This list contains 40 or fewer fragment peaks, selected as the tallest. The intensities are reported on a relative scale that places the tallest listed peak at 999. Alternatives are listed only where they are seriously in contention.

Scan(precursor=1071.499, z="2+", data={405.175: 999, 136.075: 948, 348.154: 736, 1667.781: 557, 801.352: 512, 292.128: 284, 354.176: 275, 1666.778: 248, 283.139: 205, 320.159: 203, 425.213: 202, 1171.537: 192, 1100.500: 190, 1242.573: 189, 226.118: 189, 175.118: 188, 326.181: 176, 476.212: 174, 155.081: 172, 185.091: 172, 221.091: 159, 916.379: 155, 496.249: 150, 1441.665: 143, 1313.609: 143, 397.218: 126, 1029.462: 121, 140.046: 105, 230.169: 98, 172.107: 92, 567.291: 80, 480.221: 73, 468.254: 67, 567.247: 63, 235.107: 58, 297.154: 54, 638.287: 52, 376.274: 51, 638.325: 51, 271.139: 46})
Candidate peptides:
1. [Acetyl]-AAYGAPGAGAAAAAIDYASSSMR (99%)
Modifications: acetylation on the N-terminus; Formula: C91H140N26O32S; Calculated mass: 2140.9848 Da; Share of listed intensity explained: 81%; Bond coverage: 15 of 22; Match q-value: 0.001; Stretches of unproven order: A1-A2, P6-A8, G9-A10, A18-S19, S20-M22
Fragment matches: 405.175 b4 | 136.075 imm Y | 348.154 b3 | 801.352 y7 | 292.128 internal-AYG | 354.176 internal-PGAGA | 1666.778 y18 | 283.139 internal-GAPG | 320.159 a3 | 425.213 internal-PGAGAA | 1171.537 y11 | 1100.500 y10 | 1242.573 y12 | 226.118 internal-GAP | 175.118 y1 | 476.212 b5 | 155.081 internal-PG | 185.091 b2 | 221.091 internal-YG | 916.379 y8 | 1441.665 y15 | 1313.609 y13 | 1029.462 y9 | 480.221 y4 | 235.107 internal-AY | 297.154 internal-APGA | 638.287 y6 | 271.139 internal-AGAA

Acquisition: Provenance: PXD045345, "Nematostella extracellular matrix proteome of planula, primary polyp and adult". The sample derives from Nematostella vectensis. Sample details: material: decellularized mesoglea (extracellular matrix). Proteolytic enzyme: trypsin. Mass spectrometer used: Q Exactive.